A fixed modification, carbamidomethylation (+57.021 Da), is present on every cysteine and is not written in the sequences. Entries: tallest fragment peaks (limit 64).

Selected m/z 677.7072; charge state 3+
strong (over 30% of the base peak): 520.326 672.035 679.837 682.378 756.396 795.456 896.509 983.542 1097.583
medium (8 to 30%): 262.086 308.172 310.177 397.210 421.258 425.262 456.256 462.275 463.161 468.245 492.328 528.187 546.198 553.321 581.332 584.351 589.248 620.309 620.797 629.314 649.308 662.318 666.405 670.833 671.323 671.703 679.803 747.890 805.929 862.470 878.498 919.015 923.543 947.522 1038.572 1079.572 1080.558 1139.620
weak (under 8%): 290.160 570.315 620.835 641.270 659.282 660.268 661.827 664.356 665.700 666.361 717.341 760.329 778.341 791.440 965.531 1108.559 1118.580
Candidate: HGLLVPSSTTDKELQHIR (confident, 99%)
Modifications: none
Elemental formula: C88H147N27O28
Calculated monoisotopic mass: 2030.0909 Da
Share of listed intensity explained: 42%
Bond coverage: 14 of 17
Source protein: Eukaryotic translation initiation factor 6 (EIF6, A0A815IM56)
Location: 68-85
Precursor neutral mass: 2030.100 Da
Residues the ladder does not order: P6-S7, H16-R18
Peak annotations: 425.262 y3, 553.321 y4, 666.405 y5, 795.456 y6, 923.543 y7, 462.275 y7 2+, 1038.572 y8, 1139.620 y9, 570.315 y9 2+, 620.835 y10 2+, 664.356 y11 2+, 756.396 y13 2+, 805.929 y14 2+, 862.470 y15 2+, 919.015 y16 2+, 947.522 y17 2+, 308.172 b3, 421.258 b4, 520.326 b5, 791.440 b8, 1108.559 b11, 747.890 y13-NH3 2+, 290.160 b3-H2O, 492.328 a5, 671.703 parent-H2O 3+, 672.035 parent-NH3 3+, 589.248 int. PSSTTD

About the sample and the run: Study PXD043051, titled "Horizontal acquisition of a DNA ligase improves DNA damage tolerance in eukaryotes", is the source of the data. The origin of the sample is Adineta vaga. Experimental condition: material: whole animal soluble protein extract. Proteolysis was carried out with trypsin. The mass spectrometer used for acquisition was timsTOF Pro.